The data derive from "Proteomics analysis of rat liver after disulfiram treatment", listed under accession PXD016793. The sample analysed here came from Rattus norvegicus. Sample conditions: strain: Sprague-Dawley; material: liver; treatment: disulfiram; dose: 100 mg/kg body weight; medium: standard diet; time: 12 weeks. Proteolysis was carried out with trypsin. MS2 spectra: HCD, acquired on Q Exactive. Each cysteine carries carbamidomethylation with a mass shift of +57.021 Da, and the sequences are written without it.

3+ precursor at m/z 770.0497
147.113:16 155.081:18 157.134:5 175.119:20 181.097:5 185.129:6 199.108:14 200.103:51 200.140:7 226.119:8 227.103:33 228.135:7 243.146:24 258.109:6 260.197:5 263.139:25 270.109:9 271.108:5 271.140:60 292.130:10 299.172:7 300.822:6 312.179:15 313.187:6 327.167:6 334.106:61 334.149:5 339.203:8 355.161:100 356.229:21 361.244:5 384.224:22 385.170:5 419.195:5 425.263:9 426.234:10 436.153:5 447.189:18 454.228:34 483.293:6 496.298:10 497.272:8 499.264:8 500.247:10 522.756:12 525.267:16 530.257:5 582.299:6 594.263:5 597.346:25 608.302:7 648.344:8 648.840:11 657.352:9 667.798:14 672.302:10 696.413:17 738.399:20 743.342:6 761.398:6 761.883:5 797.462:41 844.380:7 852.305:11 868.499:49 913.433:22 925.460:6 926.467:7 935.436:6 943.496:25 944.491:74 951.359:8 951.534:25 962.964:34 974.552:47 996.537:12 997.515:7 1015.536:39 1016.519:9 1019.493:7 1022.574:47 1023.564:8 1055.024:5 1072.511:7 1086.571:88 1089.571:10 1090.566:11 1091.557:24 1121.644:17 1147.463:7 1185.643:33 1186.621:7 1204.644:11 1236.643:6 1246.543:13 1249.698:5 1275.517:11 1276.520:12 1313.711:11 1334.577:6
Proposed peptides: none found